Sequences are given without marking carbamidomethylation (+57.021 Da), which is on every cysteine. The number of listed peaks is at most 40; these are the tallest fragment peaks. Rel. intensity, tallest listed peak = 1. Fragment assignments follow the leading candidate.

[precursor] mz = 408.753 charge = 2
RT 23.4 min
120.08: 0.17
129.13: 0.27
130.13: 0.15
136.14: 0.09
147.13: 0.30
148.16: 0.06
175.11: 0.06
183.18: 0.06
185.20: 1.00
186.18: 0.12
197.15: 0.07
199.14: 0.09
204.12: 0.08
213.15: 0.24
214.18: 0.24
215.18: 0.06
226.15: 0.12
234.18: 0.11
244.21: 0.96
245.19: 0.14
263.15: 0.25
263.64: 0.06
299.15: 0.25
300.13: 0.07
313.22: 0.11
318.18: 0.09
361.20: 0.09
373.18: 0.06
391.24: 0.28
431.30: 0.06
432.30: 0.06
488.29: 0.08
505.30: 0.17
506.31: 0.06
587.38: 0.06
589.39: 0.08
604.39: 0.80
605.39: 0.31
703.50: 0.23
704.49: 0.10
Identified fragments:
- 147.13: y1
- 244.21: y2
- 391.24: y3
- 505.30: y4
- 604.39: y5
- 703.50: y6
- 213.15: b2
- 129.13: y1-H2O
- 226.15: y2-H2O
- 373.18: y3-H2O
- 488.29: y4-NH3
- 587.38: y5-NH3
- 185.20: a2
- 120.08: immonium F
- 506.31: y4 M+1
- 605.39: y5 M+1
- 704.49: y6 M+1
Likeliest peptide: LVVNFPK
Posterior probability: 0.99
Modified residues: none; Calculated monoisotopic mass: 815.4905 Da; Cleavages seen: 6 of 6; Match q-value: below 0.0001; Protein match: Uncharacterized protein (Nmar_0469, A9A179); Protein's organism: Nitrosopumilus maritimus

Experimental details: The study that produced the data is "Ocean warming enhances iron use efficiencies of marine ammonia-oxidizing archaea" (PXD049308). Sample from Nitrosopumilus maritimus SCM1. Recorded for this sample: strain: SCM1; material: whole cells; medium: trace metal clean medium with 1 mM ammonia. Digested with trypsin. Data acquired on Orbitrap Fusion. MS2 resolution: low (0.5 m/z tolerance).